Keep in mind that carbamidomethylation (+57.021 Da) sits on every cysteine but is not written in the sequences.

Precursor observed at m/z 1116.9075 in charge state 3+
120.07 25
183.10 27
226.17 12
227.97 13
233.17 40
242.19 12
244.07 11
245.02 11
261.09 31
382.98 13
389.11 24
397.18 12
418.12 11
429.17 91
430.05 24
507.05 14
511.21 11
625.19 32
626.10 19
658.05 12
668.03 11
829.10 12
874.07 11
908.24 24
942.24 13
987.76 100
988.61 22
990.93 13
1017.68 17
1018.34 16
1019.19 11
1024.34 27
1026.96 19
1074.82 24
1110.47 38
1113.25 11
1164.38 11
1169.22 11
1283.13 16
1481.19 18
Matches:
  FLQPIGQCDAALGDLLSELQRDPWPVPQGK, probability 0.90
Chemical formula: C150H234N40O45S
Monoisotopic mass: 3347.6972 Da
Precursor mass error: +1.0 ppm
Intensity explained: 58%
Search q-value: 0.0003
Taxon: Drosophila melanogaster
Precursor neutral mass: 3347.701 Da
Order not fixed by the main ion series: F1-L2, P4-Q7, C8-A10, G13-W24, P25-V26, P27-K30
Labelled peaks: y4+ (429.17); y6+ (625.19); y18++ (1018.34); y19++ (1074.82); y20++ (1110.47); y23++ (1283.13); y27++ (1481.19); y27+++ (987.76); b2+ (261.09); b3+ (389.11); y5-NH3+ (511.21); a2+ (233.17); b2-NH3+ or b4++ (244.07); imm F (120.07); y4+ M+1 (430.05)

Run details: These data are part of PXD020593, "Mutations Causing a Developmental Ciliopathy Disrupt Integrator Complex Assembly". Organisms in this study: Drosophila melanogaster and Homo sapiens. The sample: strain: S2. Digestion was done with trypsin. Data acquired on Orbitrap Fusion. MS2 resolution: low (0.5 m/z tolerance).